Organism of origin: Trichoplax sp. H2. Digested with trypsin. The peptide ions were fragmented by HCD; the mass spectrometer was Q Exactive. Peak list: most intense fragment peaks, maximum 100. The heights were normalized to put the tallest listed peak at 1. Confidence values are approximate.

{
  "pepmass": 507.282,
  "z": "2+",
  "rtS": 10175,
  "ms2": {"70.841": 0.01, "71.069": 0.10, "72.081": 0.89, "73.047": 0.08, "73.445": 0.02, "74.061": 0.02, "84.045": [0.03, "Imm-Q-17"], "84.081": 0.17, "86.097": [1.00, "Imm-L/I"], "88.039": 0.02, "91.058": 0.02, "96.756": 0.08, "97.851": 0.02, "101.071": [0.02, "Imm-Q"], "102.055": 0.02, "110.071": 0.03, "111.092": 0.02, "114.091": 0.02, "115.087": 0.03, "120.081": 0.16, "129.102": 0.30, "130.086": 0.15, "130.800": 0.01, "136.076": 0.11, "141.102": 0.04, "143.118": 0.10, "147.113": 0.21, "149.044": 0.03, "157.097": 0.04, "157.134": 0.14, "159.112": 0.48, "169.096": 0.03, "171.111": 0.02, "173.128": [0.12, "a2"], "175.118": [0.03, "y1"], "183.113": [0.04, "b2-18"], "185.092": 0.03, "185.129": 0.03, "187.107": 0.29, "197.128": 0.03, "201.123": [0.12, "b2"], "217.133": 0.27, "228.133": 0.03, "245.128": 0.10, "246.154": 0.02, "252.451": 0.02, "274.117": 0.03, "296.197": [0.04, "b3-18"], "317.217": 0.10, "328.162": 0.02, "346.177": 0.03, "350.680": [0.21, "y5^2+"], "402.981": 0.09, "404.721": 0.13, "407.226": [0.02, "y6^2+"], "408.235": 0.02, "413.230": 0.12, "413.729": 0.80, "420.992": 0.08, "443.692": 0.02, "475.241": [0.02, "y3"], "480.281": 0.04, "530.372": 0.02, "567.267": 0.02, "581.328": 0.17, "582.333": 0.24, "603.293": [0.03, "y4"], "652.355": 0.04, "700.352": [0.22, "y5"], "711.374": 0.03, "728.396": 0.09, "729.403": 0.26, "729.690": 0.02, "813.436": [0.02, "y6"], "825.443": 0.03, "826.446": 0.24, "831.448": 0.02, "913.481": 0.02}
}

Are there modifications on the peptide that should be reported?
None to report.

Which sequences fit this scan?
LSLPQNWR (prob. 95%)
Likely also present: VSPFTYGLK (2+, m/z 506.28): y1 147.113, b2 187.107, y3 317.217, y4 480.281, y5 581.328, y6 728.396